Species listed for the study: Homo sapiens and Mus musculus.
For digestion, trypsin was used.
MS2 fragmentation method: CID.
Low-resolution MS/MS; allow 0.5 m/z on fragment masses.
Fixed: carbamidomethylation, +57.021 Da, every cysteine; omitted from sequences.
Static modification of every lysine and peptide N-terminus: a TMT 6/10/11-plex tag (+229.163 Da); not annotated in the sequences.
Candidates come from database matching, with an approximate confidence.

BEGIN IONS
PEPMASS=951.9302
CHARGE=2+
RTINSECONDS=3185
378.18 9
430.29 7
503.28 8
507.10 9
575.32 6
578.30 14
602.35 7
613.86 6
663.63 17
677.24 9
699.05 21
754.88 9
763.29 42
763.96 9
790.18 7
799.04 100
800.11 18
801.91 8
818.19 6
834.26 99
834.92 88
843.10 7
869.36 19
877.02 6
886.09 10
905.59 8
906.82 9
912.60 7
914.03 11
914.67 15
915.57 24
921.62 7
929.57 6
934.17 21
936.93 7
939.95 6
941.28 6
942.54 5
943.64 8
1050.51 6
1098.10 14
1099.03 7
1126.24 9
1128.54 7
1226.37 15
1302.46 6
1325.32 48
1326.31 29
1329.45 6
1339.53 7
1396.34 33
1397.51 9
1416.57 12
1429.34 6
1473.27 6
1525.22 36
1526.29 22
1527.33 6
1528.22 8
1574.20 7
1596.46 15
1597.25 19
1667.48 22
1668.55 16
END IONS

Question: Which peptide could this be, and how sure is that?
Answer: AEGPPQCEQVAEAACG (firm)

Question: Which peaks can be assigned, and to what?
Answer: 1325.32 (b10), 1525.22 (b12), 1396.34 (b11), 1326.31 (b10 iso1), 1667.48 (b14), 1526.29 (b12 iso1), 934.17 (y9), 1668.55 (b14 iso1), 1596.46 (b13), 1226.37 (b9), 1098.10 (b8), 507.10 (y5), 1397.51 (b11 iso1), 677.24 (y7), 943.64 (prec-NH3 2+), 1099.03 (b8 iso1), 941.28 (a7), 1473.27 (y14)

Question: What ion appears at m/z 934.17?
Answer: The peak at m/z 934.17 is assigned to y9, which represents the last 9 residues (EQVAEAACG), charge 1+.

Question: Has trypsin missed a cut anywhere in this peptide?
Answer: Missed sites: 0.